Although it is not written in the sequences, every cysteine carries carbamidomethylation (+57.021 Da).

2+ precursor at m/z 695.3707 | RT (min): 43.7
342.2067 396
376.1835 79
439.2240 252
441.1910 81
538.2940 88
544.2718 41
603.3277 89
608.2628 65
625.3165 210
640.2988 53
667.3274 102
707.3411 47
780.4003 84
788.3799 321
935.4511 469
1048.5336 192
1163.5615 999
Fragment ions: [(439.22, "y3+"), (538.29, "y4+"), (625.32, "y5+"), (788.38, "y6+"), (935.45, "y7+"), (1048.53, "y8+"), (1163.56, "y9+"), (342.21, "b3+"), (376.18, "internal DLF")]
Sequence: LLDLFYSVYEK (confidence 99%)
Modified residues: none
Monoisotopic mass: 1388.7228 Da
Mass error: +2.9 ppm
Explained intensity: 84%
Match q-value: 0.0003
Measured neutral mass: 1388.727 Da
Order not fixed by the main ion series: Y9-K11

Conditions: This one is from Arabidopsis thaliana. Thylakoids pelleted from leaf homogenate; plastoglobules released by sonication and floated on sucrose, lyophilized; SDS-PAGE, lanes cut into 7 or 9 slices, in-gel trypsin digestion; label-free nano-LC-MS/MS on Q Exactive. The protease here was trypsin. Note that the instrument was Q Exactive.